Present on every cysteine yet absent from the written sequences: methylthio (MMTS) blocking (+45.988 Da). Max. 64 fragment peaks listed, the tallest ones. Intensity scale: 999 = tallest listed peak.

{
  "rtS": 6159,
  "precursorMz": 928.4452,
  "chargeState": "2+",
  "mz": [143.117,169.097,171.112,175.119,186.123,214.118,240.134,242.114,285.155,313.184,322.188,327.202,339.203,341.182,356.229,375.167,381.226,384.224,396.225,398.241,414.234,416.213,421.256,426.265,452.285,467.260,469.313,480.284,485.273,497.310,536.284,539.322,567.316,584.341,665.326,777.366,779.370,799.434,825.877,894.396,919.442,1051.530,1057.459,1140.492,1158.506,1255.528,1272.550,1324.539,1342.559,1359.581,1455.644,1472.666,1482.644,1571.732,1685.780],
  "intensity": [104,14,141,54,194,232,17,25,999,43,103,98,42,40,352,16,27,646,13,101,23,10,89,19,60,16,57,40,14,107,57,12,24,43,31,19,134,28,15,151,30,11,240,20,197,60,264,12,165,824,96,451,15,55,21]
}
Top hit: AVNVLSNTYDNEDVFR
Confidence: high, 99%
Competing matches: -
Elemental formula: C80H122N22O29 | Monoisotopic mass: 1854.8748 Da | Matched intensity: 93% | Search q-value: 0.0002 | Precursor neutral mass: 1854.876 Da
Fragment annotation:
ion	m/z
b3	285.155
y11	1359.581
b4	384.224
y12	1472.666
a4	356.229
y10	1272.550
y8	1057.459
int VN	214.118
y9	1158.506
int VN-28	186.123
y11-17	1342.559
y7	894.396
b2	171.112
y6	779.370
b5	497.310
a2	143.117
y2	322.188
int NVL	327.202
y12-17	1455.644
y3	421.256
y10-17	1255.528
y4	536.284
a5	469.313
y13	1571.732
y1	175.119
b6	584.341
int VNV	313.184
b5-17	480.284
y5	665.326
prec-18^2	919.442
b8	799.434
b6-17	567.316
int NVLS	414.234
y14	1685.780
y9-18	1140.492
y13-18^2	777.366
int LSNT	416.213

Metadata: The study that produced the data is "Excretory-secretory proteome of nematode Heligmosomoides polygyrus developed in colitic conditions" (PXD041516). Sample organism: Heligmosomoides polygyrus bakeri. Experimental condition: material: excretory-secretory products; time: L4 stage (6 days post infection). enzyme=trypsin. Data acquired on LTQ Orbitrap Elite.